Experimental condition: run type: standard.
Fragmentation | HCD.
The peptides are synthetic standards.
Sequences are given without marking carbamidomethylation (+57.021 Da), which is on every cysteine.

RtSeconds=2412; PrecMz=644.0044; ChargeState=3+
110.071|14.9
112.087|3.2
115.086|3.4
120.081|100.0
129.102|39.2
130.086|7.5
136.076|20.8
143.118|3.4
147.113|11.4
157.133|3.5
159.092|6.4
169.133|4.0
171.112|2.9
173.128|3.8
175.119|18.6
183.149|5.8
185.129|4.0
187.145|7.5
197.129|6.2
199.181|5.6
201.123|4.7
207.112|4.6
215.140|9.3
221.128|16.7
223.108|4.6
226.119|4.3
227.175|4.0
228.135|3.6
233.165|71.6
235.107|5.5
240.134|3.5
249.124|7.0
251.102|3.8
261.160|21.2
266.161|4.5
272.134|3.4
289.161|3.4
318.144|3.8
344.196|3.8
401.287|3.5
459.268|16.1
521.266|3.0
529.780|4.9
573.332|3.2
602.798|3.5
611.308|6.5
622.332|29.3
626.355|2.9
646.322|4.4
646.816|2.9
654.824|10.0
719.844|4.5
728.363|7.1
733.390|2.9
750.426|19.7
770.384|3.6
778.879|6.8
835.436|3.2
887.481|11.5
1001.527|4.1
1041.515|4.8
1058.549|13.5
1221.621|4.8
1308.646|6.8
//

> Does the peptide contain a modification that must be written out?
Modifications to report: none.

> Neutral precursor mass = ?
1928.991 Da, obtained as 3 × (m/z − 1.00728).

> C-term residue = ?
R, that is, arginine.

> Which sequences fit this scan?
FILTFSYGNHKYGLNR
Assignment confidence: 99%

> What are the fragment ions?
| m/z | ion |
|---|---|
| 110.071 | imm H |
| 112.087 | imm R-NH3 |
| 120.081 | imm F |
| 136.076 | imm Y |
| 143.118 | internal GL-CO |
| 171.112 | internal GL |
| 175.119 | y1 |
| 187.145 | internal LT-CO |
| 197.129 | internal LT-H2O |
| 199.181 | internal IL-CO |
| 207.112 | internal FS-CO |
| 215.140 | internal LT |
| 221.128 | internal TF-CO |
| 223.108 | internal SY-CO |
| 227.175 | internal IL |
| 228.135 | internal LN |
| 233.165 | a2 |
| 235.107 | internal FS |
| 249.124 | internal TF |
| 251.102 | internal SY |
| 261.160 | b2 |
| 266.161 | internal HK |
| 272.134 | y2-NH3 |
| 289.161 | y2 |
| 459.268 | y4 |
| 521.266 | y9-NH3 2+ |
| 529.780 | y9 2+ |
| 602.798 | y10-NH3 2+ |
| 611.308 | y10 2+ |
| 622.332 | y5 |
| 646.322 | b11-NH3 2+ |
| 654.824 | y11 2+ |
| 719.844 | y12-NH3 2+ |
| 728.363 | y12 2+ |
| 733.390 | y6-NH3 |
| 750.426 | y6 |
| 778.879 | y13 2+ |
| 835.436 | y14 2+ |
| 887.481 | y7 |
| 1001.527 | y8 |
| 1041.515 | y9-NH3 |
| 1058.549 | y9 |
| 1221.621 | y10 |
| 1308.646 | y11 |

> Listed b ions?
b2.